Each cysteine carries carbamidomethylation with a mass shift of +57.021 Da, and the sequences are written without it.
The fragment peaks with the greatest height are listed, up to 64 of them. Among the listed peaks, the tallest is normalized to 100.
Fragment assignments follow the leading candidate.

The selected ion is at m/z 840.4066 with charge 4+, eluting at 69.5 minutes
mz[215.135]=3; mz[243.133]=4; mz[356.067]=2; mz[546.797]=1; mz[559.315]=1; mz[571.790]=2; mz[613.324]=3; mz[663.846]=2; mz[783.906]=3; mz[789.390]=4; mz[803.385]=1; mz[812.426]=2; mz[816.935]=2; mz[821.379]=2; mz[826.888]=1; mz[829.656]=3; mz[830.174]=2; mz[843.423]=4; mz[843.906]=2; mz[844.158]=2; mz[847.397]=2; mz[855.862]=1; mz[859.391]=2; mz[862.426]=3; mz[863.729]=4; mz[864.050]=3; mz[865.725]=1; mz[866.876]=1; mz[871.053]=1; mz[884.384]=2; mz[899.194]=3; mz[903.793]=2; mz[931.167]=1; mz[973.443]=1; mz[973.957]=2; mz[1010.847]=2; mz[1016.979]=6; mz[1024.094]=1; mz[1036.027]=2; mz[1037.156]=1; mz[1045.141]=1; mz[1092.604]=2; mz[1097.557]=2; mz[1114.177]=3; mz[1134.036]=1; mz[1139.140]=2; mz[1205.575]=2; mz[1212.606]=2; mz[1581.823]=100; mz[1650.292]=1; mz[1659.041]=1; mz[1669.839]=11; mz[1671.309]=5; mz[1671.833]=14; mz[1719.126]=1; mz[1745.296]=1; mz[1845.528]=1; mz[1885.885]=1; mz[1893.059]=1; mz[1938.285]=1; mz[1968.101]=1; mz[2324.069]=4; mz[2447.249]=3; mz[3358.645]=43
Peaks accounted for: 559.315 is y5; 973.443 is y17^2; 1016.979 is y18^2 +S; 1134.036 is y20^2 +YA; 2324.069 is y21 +G; 243.133 is b2 +EI; 1092.604 is b10; 546.797 is b10^2; 663.846 is b12^2 +YA; 613.324 is y12-H2O^2; 215.135 is a2; 3358.645 is parent
Candidates:
  EIIKPDPELGYASNFFYMSTGARPDPVESK: 0.60

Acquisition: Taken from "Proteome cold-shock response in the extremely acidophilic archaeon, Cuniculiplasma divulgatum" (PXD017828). Material from Cuniculiplasma divulgatum was analysed. Conditions of this sample: strain: S5 (JCM 30642T); material: cells; medium: modified DSMZ medium 88. Peptides were produced with trypsin as the protease.